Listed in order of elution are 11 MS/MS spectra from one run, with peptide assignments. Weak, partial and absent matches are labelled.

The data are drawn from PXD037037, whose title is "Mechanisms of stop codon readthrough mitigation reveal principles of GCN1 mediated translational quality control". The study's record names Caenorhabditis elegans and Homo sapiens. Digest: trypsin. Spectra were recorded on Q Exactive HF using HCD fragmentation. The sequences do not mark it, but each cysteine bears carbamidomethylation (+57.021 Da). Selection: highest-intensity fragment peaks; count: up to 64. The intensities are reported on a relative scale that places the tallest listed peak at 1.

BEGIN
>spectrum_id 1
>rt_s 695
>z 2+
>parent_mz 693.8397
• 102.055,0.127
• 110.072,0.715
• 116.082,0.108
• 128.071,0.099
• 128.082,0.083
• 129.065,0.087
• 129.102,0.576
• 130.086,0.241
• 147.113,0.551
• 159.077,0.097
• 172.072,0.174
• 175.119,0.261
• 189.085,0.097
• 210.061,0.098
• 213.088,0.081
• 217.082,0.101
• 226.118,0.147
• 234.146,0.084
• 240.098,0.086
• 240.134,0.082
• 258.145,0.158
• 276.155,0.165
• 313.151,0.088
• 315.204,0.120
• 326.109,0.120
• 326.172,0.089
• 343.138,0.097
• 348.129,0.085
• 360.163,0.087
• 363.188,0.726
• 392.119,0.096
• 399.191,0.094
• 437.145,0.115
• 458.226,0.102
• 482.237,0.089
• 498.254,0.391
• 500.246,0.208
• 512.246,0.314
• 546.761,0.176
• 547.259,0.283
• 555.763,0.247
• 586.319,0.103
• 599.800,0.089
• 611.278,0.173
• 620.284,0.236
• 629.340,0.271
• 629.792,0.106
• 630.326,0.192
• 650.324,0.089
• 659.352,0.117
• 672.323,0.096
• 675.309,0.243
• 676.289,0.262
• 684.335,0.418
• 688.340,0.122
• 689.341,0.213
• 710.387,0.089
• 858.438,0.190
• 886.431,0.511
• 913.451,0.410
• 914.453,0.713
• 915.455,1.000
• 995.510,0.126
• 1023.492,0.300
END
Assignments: 147.113: y1 | 276.155: y2 | 363.188: y3 | 500.246: y4 | 710.387: y6 | 189.085: b2 | 676.289: b6 | 886.431: b8 | 1023.492: b9 | 512.246: b9^2 | 555.763: b10^2 | 620.284: b11^2 | 129.102: y1-H2O | 130.086: y1-NH3 | 258.145: y2-H2O | 482.237: y4-H2O | 546.761: b10-H2O^2 | 611.278: b11-H2O^2 | 858.438: a8 | 684.335: prec-H2O^2 | 217.082: int. SE | 102.055: imm E | 110.072: imm H | 547.259: b10-H2O^2 M+1
Proposed peptide: TSSDREPLHSEK as its M+1 isotope
Estimated confidence: very strong, 99%
Backbone bonds with an ion: 6 of 11
Organism: Caenorhabditis elegans
Measured neutral mass: 1385.665 Da (M+1 peak)
Residues whose order the peaks leave open: T1-S2, S3-E6, P7-L8

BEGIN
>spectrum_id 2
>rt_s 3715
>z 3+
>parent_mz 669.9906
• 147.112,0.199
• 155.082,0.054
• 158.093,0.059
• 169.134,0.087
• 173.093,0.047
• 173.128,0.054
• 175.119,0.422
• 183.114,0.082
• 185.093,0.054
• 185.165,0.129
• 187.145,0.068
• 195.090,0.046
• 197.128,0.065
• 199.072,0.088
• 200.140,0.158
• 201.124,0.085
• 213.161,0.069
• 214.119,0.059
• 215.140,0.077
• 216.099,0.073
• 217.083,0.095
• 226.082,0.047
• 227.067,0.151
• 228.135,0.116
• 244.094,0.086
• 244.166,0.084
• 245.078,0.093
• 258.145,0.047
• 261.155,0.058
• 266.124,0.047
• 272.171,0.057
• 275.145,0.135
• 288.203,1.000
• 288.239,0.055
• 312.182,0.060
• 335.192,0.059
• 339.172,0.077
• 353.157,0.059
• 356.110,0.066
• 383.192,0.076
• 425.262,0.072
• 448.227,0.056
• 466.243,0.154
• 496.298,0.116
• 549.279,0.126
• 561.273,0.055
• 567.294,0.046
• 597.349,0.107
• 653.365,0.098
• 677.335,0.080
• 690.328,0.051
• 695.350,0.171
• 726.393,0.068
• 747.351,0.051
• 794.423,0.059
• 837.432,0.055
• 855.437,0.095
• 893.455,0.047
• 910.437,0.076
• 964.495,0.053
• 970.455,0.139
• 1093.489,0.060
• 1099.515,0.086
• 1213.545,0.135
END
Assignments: 175.119: y1 | 312.182: y2 | 425.262: y3 | 496.298: y4 | 597.349: y5 | 726.393: y6 | 855.437: y7 | 970.455: y8 | 1099.515: y9 | 1213.545: y10 | 195.090: b2 | 266.124: b3 | 353.157: b4 | 466.243: b5 | 567.294: b6 | 695.350: b7 | 794.423: b8 | 158.093: y1-NH3 | 837.432: y7-H2O | 448.227: b5-H2O | 549.279: b6-H2O | 275.145: b6-H2O^2 | 677.335: b7-H2O | 339.172: b7-H2O^2 | 216.099: int. GAS
Proposed peptide: HGASITQVNEDEETALHR as its M+1 isotope
Estimated confidence: very strong, 99%
Backbone bonds with an ion: 16 of 17
Measured neutral mass: 2006.950 Da (M+1 peak)
Residues whose order the peaks leave open: H1-G2

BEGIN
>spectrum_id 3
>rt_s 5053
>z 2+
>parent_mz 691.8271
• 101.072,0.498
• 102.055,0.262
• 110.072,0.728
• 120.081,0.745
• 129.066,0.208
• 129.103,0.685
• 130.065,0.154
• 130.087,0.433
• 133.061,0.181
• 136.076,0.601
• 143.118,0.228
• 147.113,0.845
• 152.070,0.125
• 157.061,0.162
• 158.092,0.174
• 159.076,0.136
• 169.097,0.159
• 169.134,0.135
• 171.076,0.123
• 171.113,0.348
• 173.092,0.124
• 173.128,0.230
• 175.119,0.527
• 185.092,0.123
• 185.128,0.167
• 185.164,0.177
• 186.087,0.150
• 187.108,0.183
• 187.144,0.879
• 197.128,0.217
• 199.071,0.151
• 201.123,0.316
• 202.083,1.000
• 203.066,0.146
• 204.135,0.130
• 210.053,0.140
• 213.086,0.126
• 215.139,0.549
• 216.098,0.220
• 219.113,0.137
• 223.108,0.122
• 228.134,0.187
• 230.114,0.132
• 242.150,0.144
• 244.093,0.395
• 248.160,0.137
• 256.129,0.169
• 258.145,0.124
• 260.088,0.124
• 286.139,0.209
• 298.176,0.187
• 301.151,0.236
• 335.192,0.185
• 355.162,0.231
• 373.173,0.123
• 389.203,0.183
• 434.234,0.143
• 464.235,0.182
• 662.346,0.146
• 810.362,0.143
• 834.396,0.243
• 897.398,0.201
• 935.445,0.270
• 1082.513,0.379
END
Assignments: 147.113: y1 | 248.160: y2 | 335.192: y3 | 464.235: y4 | 810.362: y7 | 897.398: y8 | 171.113: b2 | 286.139: b3 | 373.173: b4 | 129.103: y1-H2O | 130.087: y1-NH3 | 355.162: b4-H2O | 143.118: a2 | 258.145: a3 | 102.055: imm E
Proposed peptide: IGDSISGAW(diox)ESTK
Estimated confidence: strong, 85%
Other candidates: something unlisted (very weak, 15%)
Backbone bonds with an ion: 9 of 12
Organism: Caenorhabditis elegans
Measured neutral mass: 1381.640 Da
Residues whose order the peaks leave open: I1-G2, G7-W9

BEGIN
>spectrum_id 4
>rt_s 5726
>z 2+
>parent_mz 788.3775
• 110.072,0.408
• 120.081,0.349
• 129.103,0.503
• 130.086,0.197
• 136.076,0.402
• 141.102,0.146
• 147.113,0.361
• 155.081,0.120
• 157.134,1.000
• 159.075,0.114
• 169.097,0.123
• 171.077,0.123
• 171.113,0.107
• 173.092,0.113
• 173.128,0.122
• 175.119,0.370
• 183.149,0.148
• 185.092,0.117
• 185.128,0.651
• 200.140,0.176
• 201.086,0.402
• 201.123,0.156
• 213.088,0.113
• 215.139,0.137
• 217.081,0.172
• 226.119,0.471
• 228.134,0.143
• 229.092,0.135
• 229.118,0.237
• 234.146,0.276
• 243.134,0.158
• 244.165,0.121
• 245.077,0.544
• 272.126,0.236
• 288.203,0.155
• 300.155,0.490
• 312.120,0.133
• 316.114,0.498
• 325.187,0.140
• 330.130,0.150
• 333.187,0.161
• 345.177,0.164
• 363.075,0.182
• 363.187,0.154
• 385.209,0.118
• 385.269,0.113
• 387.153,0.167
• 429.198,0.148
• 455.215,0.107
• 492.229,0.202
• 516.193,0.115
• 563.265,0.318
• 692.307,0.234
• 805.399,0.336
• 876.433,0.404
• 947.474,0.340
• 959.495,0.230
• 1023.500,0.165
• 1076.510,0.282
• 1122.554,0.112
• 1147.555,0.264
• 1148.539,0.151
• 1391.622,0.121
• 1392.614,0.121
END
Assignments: 147.113: y1 | 234.146: y2 | 363.187: y3 | 492.229: y4 | 563.265: y5 | 692.307: y6 | 805.399: y7 | 876.433: y8 | 947.474: y9 | 1076.510: y10 | 1147.555: y11 | 1391.622: y13 | 185.128: b2 | 300.155: b3 | 429.198: b4 | 129.103: y1-H2O | 130.086: y1-NH3 | 345.177: y3-H2O | 157.134: a2 | 272.126: int. AEA | 312.120: int. EAE-H2O | 316.114: int. DEA | 330.130: int. EAE | 385.209: int. EAAL | 1392.614: y13 M+1
Proposed peptide: ALDEAEAALEAEESK
Estimated confidence: very strong, 99%
Backbone bonds with an ion: 13 of 14
Measured neutral mass: 1574.740 Da
Specificity: one end was not made by the enzyme
Residues whose order the peaks leave open: A1-L2

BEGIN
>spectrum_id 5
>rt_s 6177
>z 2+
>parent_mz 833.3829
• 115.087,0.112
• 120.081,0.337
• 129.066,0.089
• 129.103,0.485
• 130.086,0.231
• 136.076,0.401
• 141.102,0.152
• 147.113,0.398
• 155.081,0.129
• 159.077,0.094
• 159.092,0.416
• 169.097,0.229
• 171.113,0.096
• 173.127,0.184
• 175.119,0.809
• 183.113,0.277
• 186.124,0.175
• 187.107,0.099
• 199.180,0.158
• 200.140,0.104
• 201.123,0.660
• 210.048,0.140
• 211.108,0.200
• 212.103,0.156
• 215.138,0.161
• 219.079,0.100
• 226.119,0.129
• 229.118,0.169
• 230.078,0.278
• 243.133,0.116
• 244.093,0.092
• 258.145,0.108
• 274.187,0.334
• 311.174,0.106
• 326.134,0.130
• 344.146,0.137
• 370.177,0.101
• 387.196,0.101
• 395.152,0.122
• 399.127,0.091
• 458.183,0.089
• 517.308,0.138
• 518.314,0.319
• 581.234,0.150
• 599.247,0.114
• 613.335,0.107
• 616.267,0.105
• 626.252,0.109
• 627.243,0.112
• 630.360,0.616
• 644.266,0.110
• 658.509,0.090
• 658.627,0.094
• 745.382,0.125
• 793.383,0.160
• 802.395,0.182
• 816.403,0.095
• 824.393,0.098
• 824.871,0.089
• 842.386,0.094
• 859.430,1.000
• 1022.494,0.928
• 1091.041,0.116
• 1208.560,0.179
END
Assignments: 175.119: y1 | 274.187: y2 | 630.360: y5 | 745.382: y6 | 802.395: y7 | 859.430: y8 | 1022.494: y9 | 1208.560: y10 | 229.118: b2 | 344.146: b3 | 458.183: b4 | 644.266: b5 | 613.335: y5-NH3 | 842.386: y8-NH3 | 211.108: b2-H2O | 326.134: b3-H2O | 626.252: b5-H2O | 627.243: b5-NH3 | 201.123: a2 | 824.871: prec-NH3^2 | 215.138: int. LE-CO | 230.078: int. DN | 243.133: int. LE | 136.076: imm Y | 159.092: imm W
Proposed peptide: EVDNWYGGN(deam)NLEVR
Estimated confidence: very strong, 98%
Backbone bonds with an ion: 10 of 13
Organism: Caenorhabditis elegans
Measured neutral mass: 1664.751 Da
Residues whose order the peaks leave open: E1-V2, N10-E12

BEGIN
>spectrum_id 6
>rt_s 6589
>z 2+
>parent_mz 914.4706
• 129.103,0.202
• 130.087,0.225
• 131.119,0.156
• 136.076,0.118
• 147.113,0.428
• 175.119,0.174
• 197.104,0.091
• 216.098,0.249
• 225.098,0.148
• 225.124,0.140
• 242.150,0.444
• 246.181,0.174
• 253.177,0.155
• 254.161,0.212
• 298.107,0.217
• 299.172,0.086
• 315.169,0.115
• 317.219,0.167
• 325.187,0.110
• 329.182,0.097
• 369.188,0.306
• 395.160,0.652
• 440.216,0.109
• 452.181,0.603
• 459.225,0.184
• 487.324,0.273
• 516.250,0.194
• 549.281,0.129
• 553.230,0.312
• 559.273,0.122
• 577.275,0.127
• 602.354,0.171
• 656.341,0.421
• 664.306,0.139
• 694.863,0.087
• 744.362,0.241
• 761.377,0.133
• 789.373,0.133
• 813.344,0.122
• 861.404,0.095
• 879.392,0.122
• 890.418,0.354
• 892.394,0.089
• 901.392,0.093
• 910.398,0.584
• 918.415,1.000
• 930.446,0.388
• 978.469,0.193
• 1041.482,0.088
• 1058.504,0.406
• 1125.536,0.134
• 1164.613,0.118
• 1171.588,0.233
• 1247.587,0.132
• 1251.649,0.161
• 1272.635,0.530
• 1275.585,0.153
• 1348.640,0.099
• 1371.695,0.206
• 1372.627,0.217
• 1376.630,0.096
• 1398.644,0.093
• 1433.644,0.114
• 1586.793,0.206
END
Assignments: 175.119: y1 | 744.362: y7 | 930.446: y8 | 1058.504: y9 | 1171.588: y10 | 1272.635: y11 | 1371.695: y12 | 1586.793: y14 | 242.150: b2 | 329.182: b3 | 1041.482: y9-NH3 | 225.124: b2-NH3 | 440.216: b4-NH3 | 315.169: int. SQV
Proposed peptide: LQSQVTLQWTD(-h2o)GNTVR
Estimated confidence: weak, 55%
Other candidates: LQSQVTLQWT(-h2o)DGNTVR (very weak, 15%); LQSQVTLQWTDGNT(-h2o)VR (very weak, 15%)
Localization is not certain.
Organism: Caenorhabditis elegans
Measured neutral mass: 1826.927 Da

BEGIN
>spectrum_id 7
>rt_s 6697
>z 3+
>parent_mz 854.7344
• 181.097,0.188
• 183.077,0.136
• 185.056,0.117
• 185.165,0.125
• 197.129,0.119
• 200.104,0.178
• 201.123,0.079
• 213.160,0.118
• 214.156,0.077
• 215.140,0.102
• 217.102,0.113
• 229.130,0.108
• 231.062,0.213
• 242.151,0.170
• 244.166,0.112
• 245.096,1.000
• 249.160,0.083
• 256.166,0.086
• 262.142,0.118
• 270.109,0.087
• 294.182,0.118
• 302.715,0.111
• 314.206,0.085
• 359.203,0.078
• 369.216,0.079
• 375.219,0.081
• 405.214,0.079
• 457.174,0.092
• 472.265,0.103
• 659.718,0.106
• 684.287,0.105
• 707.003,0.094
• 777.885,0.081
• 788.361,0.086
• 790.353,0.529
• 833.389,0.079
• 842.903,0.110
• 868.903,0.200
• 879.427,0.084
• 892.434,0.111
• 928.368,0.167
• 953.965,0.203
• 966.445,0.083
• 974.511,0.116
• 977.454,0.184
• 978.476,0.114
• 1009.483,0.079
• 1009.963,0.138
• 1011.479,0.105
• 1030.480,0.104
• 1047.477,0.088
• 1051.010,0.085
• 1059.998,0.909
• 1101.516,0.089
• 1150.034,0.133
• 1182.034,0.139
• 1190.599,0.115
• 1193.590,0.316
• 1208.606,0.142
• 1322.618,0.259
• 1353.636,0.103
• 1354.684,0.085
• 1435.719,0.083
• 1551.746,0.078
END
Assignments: 294.182: y2 | 879.427: y7 | 1193.590: y11 | 1322.618: y12 | 1435.719: y13 | 833.389: y15^2 | 868.903: y16^2 | 953.965: y18^2 | 1011.479: y19^2 | 1059.998: y20^2 | 1182.034: y22^2 | 788.361: y22^3 | 200.104: b2 | 405.214: y3-H2O | 1051.010: y20-H2O^2 | 183.077: b2-NH3 | 242.151: int. GLA | 270.109: int. PDG | 457.174: int. PM(ox)PD
Proposed peptide: AQPM(ox)PDGLADDIEGGTVNARDEFK
Estimated confidence: moderate, 75%
Other candidates: AQP(ox)MPDGLADDIEGGTVNARDEFK (very weak, 10%)
Localization is not certain.
Organism: Caenorhabditis elegans
Measured neutral mass: 2561.181 Da

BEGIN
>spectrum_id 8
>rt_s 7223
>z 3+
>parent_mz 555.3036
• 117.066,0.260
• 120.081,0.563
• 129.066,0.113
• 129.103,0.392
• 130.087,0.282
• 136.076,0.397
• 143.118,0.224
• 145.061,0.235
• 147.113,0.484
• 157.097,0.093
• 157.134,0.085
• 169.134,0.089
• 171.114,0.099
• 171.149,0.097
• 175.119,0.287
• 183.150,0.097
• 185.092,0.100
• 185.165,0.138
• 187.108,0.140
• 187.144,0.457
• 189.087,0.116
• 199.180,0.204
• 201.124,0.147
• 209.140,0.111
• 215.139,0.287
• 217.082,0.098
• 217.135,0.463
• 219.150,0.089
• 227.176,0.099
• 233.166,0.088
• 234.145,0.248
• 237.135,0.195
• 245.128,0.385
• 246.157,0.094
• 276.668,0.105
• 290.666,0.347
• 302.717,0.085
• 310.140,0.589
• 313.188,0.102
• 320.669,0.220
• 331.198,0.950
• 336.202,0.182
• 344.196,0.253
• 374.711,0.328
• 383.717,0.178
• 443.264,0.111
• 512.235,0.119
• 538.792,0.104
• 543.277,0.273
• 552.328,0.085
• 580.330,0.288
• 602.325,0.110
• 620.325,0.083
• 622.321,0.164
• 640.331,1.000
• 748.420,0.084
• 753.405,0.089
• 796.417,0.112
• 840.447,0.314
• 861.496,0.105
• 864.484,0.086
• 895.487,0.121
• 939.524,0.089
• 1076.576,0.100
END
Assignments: 147.113: y1 | 234.145: y2 | 331.198: y3 | 543.277: y5 | 640.331: y6 | 320.669: y6^2 | 840.447: y8 | 939.524: y9 | 1076.576: y10 | 538.792: y10^2 | 145.061: b2 | 129.103: y1-H2O | 130.087: y1-NH3 | 313.188: y3-H2O | 157.097: y3-H2O^2 | 622.321: y6-H2O | 117.066: a2 | 310.140: int. PPD | 336.202: int. VVH | 344.196: int. PFV | 443.264: int. PFVV | 120.081: imm F
Proposed peptide: GSPFVVHVSLPPDPSK as its M+1 isotope
Estimated confidence: very strong, 99%
Backbone bonds with an ion: 9 of 15
Organism: Caenorhabditis elegans
Measured neutral mass: 1662.889 Da (M+1 peak)
Residues whose order the peaks leave open: G1-S2, P3-V6, S9-L10, P12-D13

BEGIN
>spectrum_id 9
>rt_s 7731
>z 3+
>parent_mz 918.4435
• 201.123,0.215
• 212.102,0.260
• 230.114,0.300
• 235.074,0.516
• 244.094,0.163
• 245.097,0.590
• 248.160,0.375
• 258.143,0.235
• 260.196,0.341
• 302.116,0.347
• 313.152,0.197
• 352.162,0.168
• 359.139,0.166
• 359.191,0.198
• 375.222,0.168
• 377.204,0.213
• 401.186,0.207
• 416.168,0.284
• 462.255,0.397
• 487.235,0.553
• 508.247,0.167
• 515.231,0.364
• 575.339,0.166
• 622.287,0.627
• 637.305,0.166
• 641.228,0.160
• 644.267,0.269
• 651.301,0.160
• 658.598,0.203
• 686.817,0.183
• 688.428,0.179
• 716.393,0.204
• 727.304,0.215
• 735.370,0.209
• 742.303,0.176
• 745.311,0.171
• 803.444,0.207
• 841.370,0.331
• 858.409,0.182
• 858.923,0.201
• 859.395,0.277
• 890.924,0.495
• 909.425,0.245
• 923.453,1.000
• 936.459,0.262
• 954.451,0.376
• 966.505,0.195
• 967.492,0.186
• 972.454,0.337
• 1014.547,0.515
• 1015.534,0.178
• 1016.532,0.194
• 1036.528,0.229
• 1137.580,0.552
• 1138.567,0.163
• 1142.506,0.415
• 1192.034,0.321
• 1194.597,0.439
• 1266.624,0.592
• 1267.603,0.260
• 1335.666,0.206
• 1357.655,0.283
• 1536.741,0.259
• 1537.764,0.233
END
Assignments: 248.160: y2 | 377.204: y3 | 508.247: y4 | 622.287: y5 | 735.370: y6 | 923.453: y8 | 1036.528: y9 | 1137.580: y10 | 1266.624: y11 | 1536.741: y15 | 890.924: y17^2 | 230.114: b2 | 972.454: b10 | 359.191: y3-H2O | 858.923: y17-CH4SO^2 | 212.102: b2-H2O | 742.303: b8-H2O | 841.370: b9-H2O | 954.451: b10-H2O | 244.094: int. ADG | 258.143: int. GTV | 302.116: int. PM(ox)G | 359.139: int. PM(ox)GG | 515.231: int. PM(ox)GGGV
Proposed peptide: TQGEADGTVLPM(ox)GGGVETISTINMETK as its M+1 isotope
Estimated confidence: strong, 90%
Other candidates: TQGEADGTVLP(ox)MGGGVETISTINMETK as its M+1 isotope (very weak, 10%)
Localization is not certain.
Backbone bonds with an ion: 12 of 26
Organism: Caenorhabditis elegans
Measured neutral mass: 2752.309 Da (M+1 peak)
Residues whose order the peaks leave open: T1-Q2, G3-L10, P11-M12, G13-V16, S20-T21, T26-K27

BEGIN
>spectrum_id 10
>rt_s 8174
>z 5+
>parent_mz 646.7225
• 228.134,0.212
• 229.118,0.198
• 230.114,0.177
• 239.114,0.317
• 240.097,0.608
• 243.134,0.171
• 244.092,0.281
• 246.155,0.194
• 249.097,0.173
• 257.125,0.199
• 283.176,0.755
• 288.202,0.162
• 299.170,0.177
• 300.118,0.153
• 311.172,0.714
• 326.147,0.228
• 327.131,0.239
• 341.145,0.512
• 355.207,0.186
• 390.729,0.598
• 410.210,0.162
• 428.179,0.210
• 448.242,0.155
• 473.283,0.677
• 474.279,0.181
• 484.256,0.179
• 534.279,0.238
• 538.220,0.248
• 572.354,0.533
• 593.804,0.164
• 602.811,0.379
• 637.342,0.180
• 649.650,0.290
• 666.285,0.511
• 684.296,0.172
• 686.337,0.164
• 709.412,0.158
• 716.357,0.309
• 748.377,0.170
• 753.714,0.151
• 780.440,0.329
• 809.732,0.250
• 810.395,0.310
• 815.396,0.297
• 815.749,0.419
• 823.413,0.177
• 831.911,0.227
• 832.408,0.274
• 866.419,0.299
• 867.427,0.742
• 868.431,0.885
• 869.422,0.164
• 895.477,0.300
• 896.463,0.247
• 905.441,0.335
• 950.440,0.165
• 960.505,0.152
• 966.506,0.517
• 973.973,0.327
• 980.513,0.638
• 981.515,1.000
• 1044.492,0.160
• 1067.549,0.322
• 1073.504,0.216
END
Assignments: 246.155: y2 | 473.283: y4 | 572.354: y5 | 709.412: y6 | 355.207: y6^2 | 780.440: y7 | 390.729: y7^2 | 895.477: y8 | 448.242: y8^2 | 966.506: y9 | 1067.549: y10 | 534.279: y10^2 | 602.811: y11^2 | 831.911: y15^2 | 905.441: y16^2 | 973.973: y17^2 | 649.650: y17^3 | 1073.504: y19^2 | 753.714: y20^3 | 815.396: y22^3 | 257.125: b2 | 684.296: b6 | 593.804: y11-H2O^2 | 823.413: y15-NH3^2 | 239.114: b2-H2O | 240.097: b2-NH3 | 326.147: b3-H2O | 327.131: b3-NH3 | 538.220: b5-H2O | 666.285: b6-H2O | 950.440: b9-H2O | 228.134: int. QV | 243.134: int. EL | 244.092: int. DQ | 299.170: int. GQL | 300.118: int. SPD | 341.145: int. PDQ | 428.179: int. QSPD | 832.408: y15^2 M+1
Proposed peptide: QQSPDQVGQLAQHFSELEHTADAHVNIAR as its M+3 isotope
Estimated confidence: very strong, 99%
Backbone bonds with an ion: 17 of 28
Organism: Caenorhabditis elegans
Measured neutral mass: 3228.576 Da (M+3 peak)
Residues whose order the peaks leave open: S3-Q6, G8-Q9, A11-Q12, S15-E18, N26-I27, A28-R29

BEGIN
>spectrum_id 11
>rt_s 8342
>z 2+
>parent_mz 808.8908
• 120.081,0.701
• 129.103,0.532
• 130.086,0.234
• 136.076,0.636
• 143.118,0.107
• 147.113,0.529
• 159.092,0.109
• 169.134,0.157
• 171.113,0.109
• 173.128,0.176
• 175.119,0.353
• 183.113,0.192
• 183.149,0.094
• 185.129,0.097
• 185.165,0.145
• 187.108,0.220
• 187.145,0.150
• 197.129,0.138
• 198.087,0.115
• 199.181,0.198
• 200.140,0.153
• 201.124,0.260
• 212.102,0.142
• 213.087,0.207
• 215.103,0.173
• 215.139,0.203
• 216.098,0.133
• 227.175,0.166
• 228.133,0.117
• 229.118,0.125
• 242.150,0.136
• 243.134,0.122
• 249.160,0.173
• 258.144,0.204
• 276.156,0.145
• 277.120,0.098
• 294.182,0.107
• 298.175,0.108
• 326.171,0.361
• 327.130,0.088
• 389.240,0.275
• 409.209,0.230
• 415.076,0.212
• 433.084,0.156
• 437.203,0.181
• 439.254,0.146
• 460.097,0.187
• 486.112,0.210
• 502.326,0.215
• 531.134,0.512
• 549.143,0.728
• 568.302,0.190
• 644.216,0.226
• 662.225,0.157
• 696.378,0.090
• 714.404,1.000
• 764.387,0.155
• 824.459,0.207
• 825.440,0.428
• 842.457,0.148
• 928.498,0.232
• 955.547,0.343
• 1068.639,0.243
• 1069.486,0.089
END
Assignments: none
Proposed peptide: no peptide assigned
Measured neutral mass: 1615.767 Da